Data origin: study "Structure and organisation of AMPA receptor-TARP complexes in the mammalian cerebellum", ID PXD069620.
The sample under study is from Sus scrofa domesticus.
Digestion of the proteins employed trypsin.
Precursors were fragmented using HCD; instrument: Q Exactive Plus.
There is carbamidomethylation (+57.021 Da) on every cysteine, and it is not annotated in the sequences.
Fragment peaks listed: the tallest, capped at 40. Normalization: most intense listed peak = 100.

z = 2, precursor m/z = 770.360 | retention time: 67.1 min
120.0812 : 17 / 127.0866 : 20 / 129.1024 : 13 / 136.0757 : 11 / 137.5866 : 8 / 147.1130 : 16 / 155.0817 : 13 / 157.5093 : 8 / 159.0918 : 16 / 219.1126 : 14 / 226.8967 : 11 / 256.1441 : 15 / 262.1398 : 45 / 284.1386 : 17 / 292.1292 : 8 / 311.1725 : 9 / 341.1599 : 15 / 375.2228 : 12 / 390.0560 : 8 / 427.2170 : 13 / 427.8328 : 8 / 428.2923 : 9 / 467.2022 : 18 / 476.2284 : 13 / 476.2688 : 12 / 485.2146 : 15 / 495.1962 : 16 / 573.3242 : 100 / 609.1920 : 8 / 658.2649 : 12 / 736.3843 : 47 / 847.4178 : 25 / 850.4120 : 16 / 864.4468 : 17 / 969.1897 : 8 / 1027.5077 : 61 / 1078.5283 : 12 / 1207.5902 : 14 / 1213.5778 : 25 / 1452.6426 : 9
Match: GDGPWYQYPTIDK (99%)
Formula: C72H98N16O22; Explained intensity: 72%; Bonds covered: 9 of 12; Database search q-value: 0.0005; Source protein: NADH dehydrogenase [ubiquinone] 1 beta subcomplex subunit 5, mitochondrial (NDUFB5, A0A8D0U647); Residues whose order the peaks leave open: G1-P4
Peak identities: 573.3242 is y(5), 1027.5077 is y(8), 736.3843 is y(6), 262.1398 is y(2), 847.4178 is y(7)-NH3, 1213.5778 is y(9), 127.0866 is internal GP-CO, 864.4468 is y(7), 284.1386 is internal PW, 147.1130 is y(1), 495.1962 is b(5)-H2O, 159.0918 is immonium W, 341.1599 is internal GPW, 256.1441 is internal PW-CO, 155.0817 is internal GP, 427.2170 is internal PTID, 129.1024 is y(1)-H2O, 476.2688 is y(4), 375.2228 is y(3), 658.2649 is b(6)-H2O, 136.0757 is immonium Y, 292.1292 is internal YQ